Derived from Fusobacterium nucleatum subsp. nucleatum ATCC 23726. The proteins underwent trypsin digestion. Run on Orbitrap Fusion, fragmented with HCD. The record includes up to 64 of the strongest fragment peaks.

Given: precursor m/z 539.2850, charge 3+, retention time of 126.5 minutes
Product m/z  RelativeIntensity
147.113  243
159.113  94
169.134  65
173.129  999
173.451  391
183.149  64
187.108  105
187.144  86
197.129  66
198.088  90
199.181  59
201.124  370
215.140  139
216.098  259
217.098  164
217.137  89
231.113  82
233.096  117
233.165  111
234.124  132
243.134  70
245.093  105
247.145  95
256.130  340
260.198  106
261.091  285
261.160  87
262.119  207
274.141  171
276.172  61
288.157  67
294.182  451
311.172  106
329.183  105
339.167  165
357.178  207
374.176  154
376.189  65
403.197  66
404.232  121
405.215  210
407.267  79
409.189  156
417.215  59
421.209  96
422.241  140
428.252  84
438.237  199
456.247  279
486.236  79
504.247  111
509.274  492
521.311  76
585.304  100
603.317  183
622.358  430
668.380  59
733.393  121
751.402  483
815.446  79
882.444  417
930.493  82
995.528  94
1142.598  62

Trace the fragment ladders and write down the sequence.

The precursor m/z of 539.2850 at charge 3+ translates to a neutral mass of 1614.833 Da.

Take water plus a proton (19.018) as the start and read the y series from the C-terminus:
y1 147.113: +128.095 = K
y2 294.182: +147.069 = F
y3 422.241: +128.059 = Q
y4 509.274: +87.033 = S
y5 622.358: +113.084 = L/I
y6 751.402: +129.044 = E
y7 882.444: +131.042 = M
y8 995.528: +113.084 = L/I
y9 1142.598: +147.070 = F
Delta mass, final y ion to intact peptide (MH+): 473.24 = a gap of unknown composition

b series, read from the N-terminus, starting from a proton (1.007):
b2 201.124: +200.117 = a gap that may be L/I + S, or T + V (this step gives no order)
b3 288.157: +87.033 = S

Given the precursor mass, the b ion at 288.157 and the y ion at 1142.598 break bonds that are 186.09 apart: a gap that may be W, or S + V (this step gives no order)

So far the sequence reads [200.117]S[186.09]FLMELSQFK, with masses in place of the unread parts. L stands for leucine or isoleucine, which have the same mass.

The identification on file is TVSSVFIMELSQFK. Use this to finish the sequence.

The gap of 200.117 is TV, calculated 200.116.
The gap of 186.09 is SV, calculated 186.100.
Its calculated mass is 1614.833 Da, and the precursor gives 1614.833.

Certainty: high
Annotation:
173.13: a2
509.27: y4
751.40: y6
294.18: y2
622.36: y5
882.44: y7
201.12: b2
256.13: internal VSS-18
261.09: internal ME
456.25: b5-18
216.10: internal SQ
147.11: y1
405.22: y3-17
357.18: b4-18
603.32: b6-18
274.14: internal VSS
374.18: internal IME
422.24: y3
215.14: internal EL-28
733.39: y6-18
404.23: y3-18
233.10: internal ME-28
233.17: internal FI-28
311.17: internal LSQ-18
187.11: internal VS
329.18: internal LSQ
421.21: internal SSVF
247.15: internal VF
159.11: internal VS-28
995.53: y8
198.09: internal SQ-18
261.16: internal FI
243.13: internal EL
288.16: b3
1142.60: y9
276.17: y2-18
Likely interfering peptide: FNFFNFLK [z=2] - y2 260.20, b2 262.12, y3 407.27, b3 409.19, y4 521.31, y5 668.38, y6 815.45